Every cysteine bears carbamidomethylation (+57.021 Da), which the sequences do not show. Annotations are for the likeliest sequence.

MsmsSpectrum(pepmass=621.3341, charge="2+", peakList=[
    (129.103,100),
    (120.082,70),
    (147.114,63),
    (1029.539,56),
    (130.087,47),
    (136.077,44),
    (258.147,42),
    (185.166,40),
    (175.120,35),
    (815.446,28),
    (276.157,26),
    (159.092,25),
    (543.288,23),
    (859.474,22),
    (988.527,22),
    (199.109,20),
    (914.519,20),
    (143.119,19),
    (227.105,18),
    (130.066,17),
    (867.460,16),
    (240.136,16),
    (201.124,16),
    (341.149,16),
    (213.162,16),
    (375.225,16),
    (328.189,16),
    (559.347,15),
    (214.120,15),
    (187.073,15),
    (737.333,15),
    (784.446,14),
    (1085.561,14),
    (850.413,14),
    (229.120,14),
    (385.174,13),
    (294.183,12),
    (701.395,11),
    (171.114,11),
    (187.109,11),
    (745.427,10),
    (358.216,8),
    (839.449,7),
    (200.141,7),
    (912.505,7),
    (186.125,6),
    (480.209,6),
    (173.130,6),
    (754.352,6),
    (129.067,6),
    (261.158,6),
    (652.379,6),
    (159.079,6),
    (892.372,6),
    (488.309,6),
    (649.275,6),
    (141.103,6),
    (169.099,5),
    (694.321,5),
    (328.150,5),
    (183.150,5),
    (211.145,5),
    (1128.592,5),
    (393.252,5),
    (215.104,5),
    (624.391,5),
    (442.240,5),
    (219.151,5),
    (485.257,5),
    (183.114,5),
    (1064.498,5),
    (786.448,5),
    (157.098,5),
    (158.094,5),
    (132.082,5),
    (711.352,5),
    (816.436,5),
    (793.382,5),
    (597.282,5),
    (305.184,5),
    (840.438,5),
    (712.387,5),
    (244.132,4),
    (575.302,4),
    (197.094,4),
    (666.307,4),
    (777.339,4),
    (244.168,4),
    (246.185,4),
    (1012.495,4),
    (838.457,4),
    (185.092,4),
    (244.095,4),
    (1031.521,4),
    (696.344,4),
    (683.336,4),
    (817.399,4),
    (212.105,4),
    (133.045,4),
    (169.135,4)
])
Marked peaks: y1 = 147.114, y2 = 276.157, y3 = 375.225, y4 = 488.309, y5 = 559.347, y6 = 745.427, y7 = 859.474, y9 = 1085.561, y9(2+) = 543.288, b1 = 157.098, b6 = 754.352, y1-17 = 130.087, y2-18 = 258.147, b4-17 = 480.209, b6-17 = 737.333, b7-17 = 850.413, a1 = 129.103, internal-PEN = 341.149, internal-PENWAL = 711.352, imm W = 159.092
Call: [+27.9949]-KPENWALVEK, probability 90%
Mass error: +6.8 ppm | Explained intensity: 36% | Bonds covered: 8 of 9

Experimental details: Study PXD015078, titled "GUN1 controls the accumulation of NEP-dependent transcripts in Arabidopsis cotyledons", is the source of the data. Organism: Arabidopsis thaliana. Sample details: strain: Col-0; genotype: wild type; material: seedlings (cotyledons); treatment: lincomycin; time: 6 days after sowing; extract: soluble protein fraction. enzyme=trypsin. The experiment used Q Exactive as its mass spectrometer.